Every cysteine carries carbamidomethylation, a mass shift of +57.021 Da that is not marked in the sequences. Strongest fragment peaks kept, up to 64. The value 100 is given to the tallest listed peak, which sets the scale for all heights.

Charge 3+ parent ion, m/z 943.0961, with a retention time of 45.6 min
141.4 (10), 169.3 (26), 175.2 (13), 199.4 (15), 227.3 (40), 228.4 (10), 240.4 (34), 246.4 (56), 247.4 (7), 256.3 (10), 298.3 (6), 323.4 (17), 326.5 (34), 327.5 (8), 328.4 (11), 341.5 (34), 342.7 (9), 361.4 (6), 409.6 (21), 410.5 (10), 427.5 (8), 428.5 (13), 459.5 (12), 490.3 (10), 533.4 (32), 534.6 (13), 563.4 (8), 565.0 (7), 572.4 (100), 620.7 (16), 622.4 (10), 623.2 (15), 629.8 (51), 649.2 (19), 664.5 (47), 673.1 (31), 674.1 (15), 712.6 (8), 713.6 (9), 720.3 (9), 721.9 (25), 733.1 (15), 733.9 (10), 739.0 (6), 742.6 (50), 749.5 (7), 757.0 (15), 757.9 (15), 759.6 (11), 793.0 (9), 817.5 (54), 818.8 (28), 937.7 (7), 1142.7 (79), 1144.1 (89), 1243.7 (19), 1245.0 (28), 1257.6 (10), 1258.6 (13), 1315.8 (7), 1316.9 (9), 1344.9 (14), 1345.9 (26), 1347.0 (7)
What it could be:
* DSSSRPETGPNESPAATPEVPTEEDAR picked at isotope +1 (confidence 65%)
* DSSSRPETGPN[+0.9840]ESPAATPEVPTEEDAR (confidence 15%)
The extra dalton could be deamidation or an isotope peak.
Observed mass: 2826.266 Da (M+1 peak)
Matched peaks (first sequence): {"175.2": "y1", "246.4": "y2", "361.4": "y3", "409.6": "y7++", "459.5": "b9++", "490.3": "y4", "533.4": "b5", "534.6": "b5 M+1", "565.0": "b11++", "622.4": "y11++", "673.1": "b13++", "712.6": "b14-H2O++", "720.3": "y6", "733.1": "y14-H2O++", "757.0": "b15++", "759.6": "b7", "817.5": "y7", "1142.7": "y10", "1243.7": "y11", "1257.6": "b12", "1344.9": "b13"}

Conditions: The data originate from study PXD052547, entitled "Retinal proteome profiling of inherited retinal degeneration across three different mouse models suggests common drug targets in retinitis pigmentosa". Sample species: Mus musculus. The study profiles the retinal proteome of three inherited retinal degeneration mouse models (rd10, RhoP23H/WT and Rpe65 knockout) against age- and sex-matched wild-type mice to find shared disease pathways and drug targets in retinitis pigmentosa. Cohorts were raised at two institutions and measured in three facilities with data-dependent or data-independent acquisition. The runs here are P23H heterozygous retinas from one data-dependent acquisition cohort. The sample: material: retina; genotype: RhoP23H/WT heterozygous; health: retinitis pigmentosa model (autosomal dominant). The proteins were cleaved with trypsin. Precursors were fragmented using HCD; instrument: Orbitrap Fusion Lumos. Fragment masses are of low resolution, good to about 0.5 m/z.